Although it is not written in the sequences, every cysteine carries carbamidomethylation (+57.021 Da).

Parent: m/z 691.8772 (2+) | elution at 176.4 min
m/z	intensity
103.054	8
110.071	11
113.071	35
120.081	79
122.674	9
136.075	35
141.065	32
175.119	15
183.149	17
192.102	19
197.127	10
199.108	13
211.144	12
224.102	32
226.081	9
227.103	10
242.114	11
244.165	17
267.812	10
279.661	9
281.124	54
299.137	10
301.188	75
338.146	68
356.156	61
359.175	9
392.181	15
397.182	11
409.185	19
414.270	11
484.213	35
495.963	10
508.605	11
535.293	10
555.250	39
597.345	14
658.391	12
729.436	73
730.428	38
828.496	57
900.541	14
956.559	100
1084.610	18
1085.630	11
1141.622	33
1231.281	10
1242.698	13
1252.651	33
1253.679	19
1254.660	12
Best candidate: [Carbamyl]-PTGGAGAVAMLIGPK 0.99
Mods: carbamylation on the N-terminus
Error: +0.8 ppm
Explained intensity: 62%
Backbone bonds with an ion: 12 of 14
Protein: Hydroxymethylglutaryl-CoA synthase, mitochondrial (HMGCS2, P54868)
Position in protein: 207-221
Order not shown by the fragments: M10-L11, P14-K15
Fragment annotation: 956.559 is y10+, 301.188 is y3+, 729.436 is y7+, 338.146 is b4-H2O+, 356.156 is b4+, 828.496 is y8+, 281.124 is b3-H2O+, 555.250 is b7+, 113.071 is a1+, 484.213 is b6+, 1141.622 is y13+, 141.065 is b1+, 224.102 is b2-H2O+, 409.185 is b5-H2O+, 1084.610 is y12+, 244.165 is y2+, 1242.698 is y14+, 658.391 is y6+, 414.270 is y4+, 242.114 is b2+, 299.137 is b3+

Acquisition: Derived from Homo sapiens. Peptides were generated by digestion with trypsin. Fragmentation was carried out by HCD.